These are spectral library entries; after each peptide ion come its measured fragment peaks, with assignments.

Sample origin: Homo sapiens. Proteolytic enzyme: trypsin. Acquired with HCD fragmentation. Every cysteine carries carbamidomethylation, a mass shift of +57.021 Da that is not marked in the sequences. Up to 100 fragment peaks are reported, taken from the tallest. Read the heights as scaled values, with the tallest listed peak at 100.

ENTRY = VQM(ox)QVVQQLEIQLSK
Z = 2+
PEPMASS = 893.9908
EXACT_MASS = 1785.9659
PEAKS
115.005[3]
120.081[7]
129.067[5]
129.103[13] = y1-H2O
136.076[15]
144.407[4]
147.113[10] = y1
148.511[4]
157.905[5]
159.584[5]
175.119[6]
183.149[5]
186.286[6]
195.075[7]
199.180[5]
200.140[7] = a2
201.124[6] = int. LS
211.108[6] = b2-NH3
213.161[7]
228.135[55] = b2
233.128[5]
234.145[32] = y2
235.144[16]
242.150[7] = int. QL
243.135[6] = int. LE
263.138[29]
276.076[6]
276.100[53] = int. QM(ox)
284.008[7]
293.115[6]
311.168[8]
313.025[11]
322.186[8]
337.961[6]
347.229[32] = y3
353.182[7] = int. QLE-H2O
371.193[10] = int. QLE
375.170[68] = b3
392.184[27]
423.203[8]
474.236[10] = int. M(ox)QVV
475.289[39] = y4
486.202[14] = b4-NH3
503.229[32] = b4
504.222[9]
509.990[15]
575.412[7]
585.267[13] = b5-NH3
588.374[15] = y5
595.311[8]
597.041[8]
601.072[9]
602.296[42] = b5
667.370[15]
685.375[8]
701.362[8] = b6
717.412[28] = y6
780.433[12] = y13(2+)
818.427[10]
830.500[26] = y7
835.447[9] = y14-H2O(2+)
885.477[10] = prec-NH3(2+)
927.425[28]
958.554[31] = y8
1036.025[8]
1069.588[13] = y9-NH3
1086.622[62] = y9
1185.685[100] = y10
1198.631[11]
1284.756[27] = y11
1376.031[9]
1412.817[11] = y12
1499.712[10]
1526.720[11]
Match confidence: near certain

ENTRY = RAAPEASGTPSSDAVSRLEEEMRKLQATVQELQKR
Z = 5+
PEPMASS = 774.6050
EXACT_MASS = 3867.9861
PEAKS
101.071[10] = imm Q
102.056[6] = imm E
110.072[11]
113.072[5]
119.086[13]
120.081[23]
129.102[31]
131.082[7]
136.076[27]
141.066[5]
147.113[8]
155.082[6]
157.097[6]
159.076[7]
159.091[7]
171.113[5]
173.129[6]
175.119[25] = y1
183.150[6]
185.092[7]
185.165[8]
187.144[6]
197.129[5]
199.108[5]
199.181[5]
201.124[7]
215.140[5]
221.128[5]
226.118[5]
228.133[7]
240.134[5] = int. AAP
242.113[5]
253.093[6]
298.661[5] = b6(2+)
299.184[14] = b3
333.170[11] = b7-H2O(2+)
338.182[5]
361.682[9] = b8-H2O(2+)
392.721[6] = y6-NH3(2+)
398.208[11]
421.213[5] = b9(2+)
431.276[6] = y3
497.290[5]
525.279[36] = b5
544.358[14] = y4
568.319[5] = a6
596.315[29] = b6
665.333[5] = b7-H2O
673.401[17] = y5
683.348[16] = b7
712.370[5]
740.369[37] = b8
757.905[12]
758.154[21]
758.403[21]
771.210[6] = prec-NH3(5+)
771.405[11] = prec-NH3(5+) 13C
771.602[7] = prec-NH3(5+) 13C2
771.799[5] = prec-NH3(5+) 13C3
780.359[5]
784.435[7] = y6-NH3
797.396[11]
801.459[24] = y6
806.492[21]
807.496[22]
812.942[8]
813.430[24]
823.404[8] = b9-H2O
841.416[29] = b9
865.002[5] = y14(2+)
865.506[6] = y14(2+) 13C
881.489[8] = y22(3+)
900.534[7] = y7
915.504[8]
943.483[5]
948.838[7] = y24(3+)
949.825[8]
958.962[8]
959.452[8]
976.486[4]
977.855[15] = y25(3+)
981.499[6]
984.545[10] = y8-NH3
985.528[5] = y16-NH3(2+)
990.519[5]
1004.212[5]
1004.532[14]
1006.500[5] = b20(2+)
1010.207[55] = y26(3+)
1010.528[100]
1014.521[7]
1024.198[5]
1044.216[5]
1057.549[6]
1063.232[7]
1063.553[7]
1065.537[5]
1066.549[5]
1083.648[5]
1114.583[5]
Match confidence: near certain

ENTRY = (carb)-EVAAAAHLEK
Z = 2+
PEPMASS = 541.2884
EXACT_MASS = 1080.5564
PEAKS
102.054[30] = imm E
110.071[30] = imm H
112.086[2]
115.086[6] = int. AA-CO
120.080[2]
129.101[7] = y1-H2O
130.085[6] = y1-NH3
136.075[6]
138.065[2]
143.081[3] = int. AA
143.117[5] = int. VA-CO
145.060[32] = a1
147.112[10] = y1
158.091[3]
171.112[5] = int. VA
173.055[100] = b1
175.118[12]
178.133[2]
183.112[5]
199.179[2]
201.122[13]
209.102[6] = int. AH
214.117[3] = int. AAA
217.132[2]
223.117[2]
223.154[16] = int. HL-CO
226.117[2]
227.101[5]
229.117[3]
241.128[11]
242.148[3] = int. VAA
244.128[5] = a2
244.164[5]
245.126[2]
251.149[18] = int. HL
255.096[2]
255.143[3]
258.145[4] = y2-H2O
271.175[2]
272.122[43] = b2
272.170[2]
276.154[4] = y2
280.139[13] = int. AAH
282.143[3]
285.154[2] = int. AAAA
322.185[7] = int. AHL
323.180[6]
326.133[2]
334.688[2] = y6(2+)
343.159[15] = b3
346.222[3]
351.175[13] = int. AAAH
362.180[3] = int. HLE-H2O
365.228[2]
370.206[4] = y7(2+)
374.169[2]
380.191[4] = int. HLE
389.237[9] = y3
393.222[6] = int. AAHL
394.217[9]
405.725[2] = y8(2+)
412.716[2]
414.194[5] = b4
419.238[6]
422.212[15]
436.264[5]
444.535[2]
444.586[10]
444.620[3]
445.756[42]
446.242[11]
451.226[3] = int. AHLE
451.264[3]
464.259[12]
485.232[2] = b5
493.285[2]
507.301[5]
508.281[2] = y4-H2O
521.280[4]
522.262[4]
526.295[18] = y4
535.296[13]
580.306[2] = y5-NH3
593.301[6]
597.332[11] = y5
631.317[5]
634.364[2]
664.338[7]
668.370[15] = y6
719.343[2]
727.375[3]
739.406[21] = y7
766.386[2]
794.380[3]
810.444[25] = y8
824.427[13]
832.428[8]
879.469[2]
909.511[5] = y9
945.510[4]
Match confidence: near certain

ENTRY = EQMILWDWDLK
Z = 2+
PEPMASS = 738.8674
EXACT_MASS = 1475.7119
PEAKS
110.072[4]
120.082[12]
129.067[40]
129.103[17] = y1-H2O
130.066[6]
130.087[11] = y1-NH3
132.081[4]
135.045[2]
136.076[6]
141.103[2]
147.077[9]
147.114[14] = y1
159.081[1]
159.093[15] = imm W
169.098[1]
170.061[2]
172.116[2]
175.120[7]
183.113[2]
186.093[1]
187.089[1]
195.078[5]
197.130[2]
199.182[5] = int. IL-CO
201.125[5] = int. DL-CO
212.104[11]
217.138[22] = int. MI-CO
222.089[10]
223.073[12]
226.120[2]
227.176[2] = int. IL
228.135[1]
229.120[2] = int. DL
240.099[95] = b2-H2O
241.083[14] = b2-NH3
242.152[2]
242.187[4] = y2-H2O
243.135[2]
245.133[7] = int. MI
255.150[2]
258.110[39] = b2
260.109[2] = int. QM
260.198[31] = y2
272.176[5] = int. LW-CO
274.120[2] = int. WD-CO
285.088[8]
295.142[26]
300.174[11] = int. LW
302.115[21] = int. WD
326.174[1]
343.145[13]
354.115[4]
357.216[1] = y3-H2O
370.175[1]
371.140[100] = b3-H2O
375.226[15] = y3
387.168[1]
389.151[14] = b3
415.199[14] = int. LWD
417.143[19] = int. DWD
436.280[1]
439.206[4]
456.231[19]
484.226[16] = b4-H2O
488.193[1] = int. WDW
502.236[4] = b4
528.284[1] = int. ILWD
530.227[11] = int. DWDL
543.294[2] = y4-H2O
544.289[1]
551.335[1]
556.323[2]
558.196[2]
561.306[35] = y4
585.214[1]
586.197[6]
601.278[2] = int. LWDW
603.223[11] = int. WDWD
616.285[1]
643.310[2]
659.319[2]
671.287[2]
675.337[5]
676.334[29] = y5
688.312[4]
698.297[1]
703.386[2]
716.308[13]
783.394[2] = b6-H2O
784.363[2]
801.397[2] = b6
829.388[2]
844.402[2] = y6-H2O
853.411[1]
862.416[37] = y6
909.427[2]
975.500[45] = y7
1088.581[10] = y8
1219.624[9] = y9
1415.834[1]
Match confidence: near certain

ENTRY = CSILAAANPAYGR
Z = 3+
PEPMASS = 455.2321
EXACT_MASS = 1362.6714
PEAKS
110.072[7]
111.055[2]
115.087[3] = int. AA-CO
120.081[8]
129.103[2]
131.262[1]
133.043[7] = a1
133.128[2]
136.076[12] = imm Y
137.117[2]
141.065[2]
141.102[8] = int. PA-CO
143.082[5] = int. AA
157.134[3] = int. LA-CO
158.093[2] = y1-NH3
167.082[3]
169.097[10] = int. PA
173.130[1] = int. SI-CO
173.636[1]
175.119[8] = y1
185.128[7] = int. LA
186.088[8] = int. AN
199.181[2] = int. IL-CO
200.139[2]
201.124[3] = int. SI
212.102[2] = int. NP
215.115[3] = y2-NH3
220.076[6] = a2
221.091[1] = int. YG
227.177[2] = int. IL
230.059[2] = b2-H2O
232.077[1]
232.141[7] = y2
233.294[1]
248.070[6] = b2
256.167[2] = int. LAA
257.142[2]
282.151[42] = y5(2+)
285.135[6]
296.194[2]
298.213[10] = int. ILA
301.097[2]
301.138[2]
303.113[1]
322.110[2]
322.145[25]
325.188[2]
327.204[1] = int. LAAA
332.197[2]
343.144[15] = b3-H2O
357.663[2]
361.154[14] = b3
367.234[3]
378.177[3] = y3-NH3
385.243[2] = int. SILA
387.169[3]
395.204[32] = y3
414.182[2]
426.207[11]
438.271[7]
446.243[2] = a4
458.201[2]
466.242[29] = y4
472.262[2]
474.238[6] = b4
475.235[2]
485.217[5]
500.255[3]
503.246[2]
517.284[2] = a5
527.265[8] = b5-H2O
529.255[2]
545.276[10] = b5
546.270[7] = y5-NH3
563.294[100] = y5
568.310[2]
569.313[8]
588.314[2] = a6
598.302[3] = b6-H2O
616.313[9] = b6
618.307[2]
623.377[7]
632.316[8]
677.336[8] = y6
681.347[2]
687.352[3] = b7
688.299[12]
748.372[3] = y7
1324.431[2]
Match confidence: near certain

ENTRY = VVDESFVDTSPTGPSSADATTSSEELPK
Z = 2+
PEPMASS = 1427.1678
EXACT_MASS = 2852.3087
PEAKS
217.084[5] = int. ES
244.165[32] = y2
245.076[10] = int. DE
298.141[6]
302.783[5]
346.136[5]
357.251[9] = y3
403.199[5]
413.163[6]
431.175[9] = int. VDES
461.169[5]
476.063[6]
530.252[8] = b5
540.567[6]
560.239[6]
578.247[12]
659.307[8] = b6-H2O
677.312[35] = b6
702.368[8] = y6
748.349[12]
789.400[13] = y7
890.450[11] = y8
891.415[9] = b8
936.460[8]
991.492[12] = y9
992.478[9]
1021.544[10]
1022.558[23]
1061.471[8] = b10-H2O
1062.524[24] = y10
1177.562[10] = y11
1259.552[8]
1379.635[32]
1519.703[26] = y15
1520.664[7]
1639.740[9]
1774.832[75] = y18
1829.782[100]
1861.834[22] = y19
1862.864[22] = b19
2077.941[11] = y21
2079.934[22]
Match confidence: near certain